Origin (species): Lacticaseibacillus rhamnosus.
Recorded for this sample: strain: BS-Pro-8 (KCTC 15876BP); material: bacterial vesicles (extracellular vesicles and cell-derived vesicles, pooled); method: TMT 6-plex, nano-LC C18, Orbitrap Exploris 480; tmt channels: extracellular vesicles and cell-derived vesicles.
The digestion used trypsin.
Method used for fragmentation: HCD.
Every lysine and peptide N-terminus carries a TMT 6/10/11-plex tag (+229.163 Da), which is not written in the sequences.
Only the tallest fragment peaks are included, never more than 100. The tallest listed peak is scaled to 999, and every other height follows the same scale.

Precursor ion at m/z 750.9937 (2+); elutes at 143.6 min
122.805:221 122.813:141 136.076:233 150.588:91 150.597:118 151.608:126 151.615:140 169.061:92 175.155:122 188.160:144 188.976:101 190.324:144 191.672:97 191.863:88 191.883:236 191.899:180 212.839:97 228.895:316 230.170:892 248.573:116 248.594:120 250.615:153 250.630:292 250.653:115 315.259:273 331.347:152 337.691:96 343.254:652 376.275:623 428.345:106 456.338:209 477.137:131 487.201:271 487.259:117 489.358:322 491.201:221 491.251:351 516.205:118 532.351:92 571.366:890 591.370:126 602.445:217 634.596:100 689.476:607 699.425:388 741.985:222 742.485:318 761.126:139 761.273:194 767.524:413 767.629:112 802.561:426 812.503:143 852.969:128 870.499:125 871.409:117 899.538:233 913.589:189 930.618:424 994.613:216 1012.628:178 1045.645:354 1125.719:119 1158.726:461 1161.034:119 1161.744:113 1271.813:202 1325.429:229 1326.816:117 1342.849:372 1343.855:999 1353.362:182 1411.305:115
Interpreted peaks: y1 = 376.28; y2 = 489.36; y3 = 602.45; y4 = 689.48; y5 = 802.56; y6 = 930.62; y7 = 1045.65; y8 = 1158.73; b1 = 343.25; b2 = 456.34; b3 = 571.37; b4 = 699.43; b5 = 812.50; b6 = 899.54; b7 = 1012.63; b8 = 1125.72; y6-NH3 = 913.59; b7-H2O = 994.61; a1 = 315.26; a2 = 428.35; prec-H2O 2+ = 741.99; prec-NH3 2+ = 742.49; tag ion = 230.17
Peptide candidates:
  LIDQLSLLK 99%
Mods: only the fixed ones
Formula: C64[13C]8H127N13[15N]2O18
Calculated monoisotopic mass: 1499.9693 Da
Mass error: +2.4 ppm
Bonds covered: 8 of 8
Neutral mass: 1499.973 Da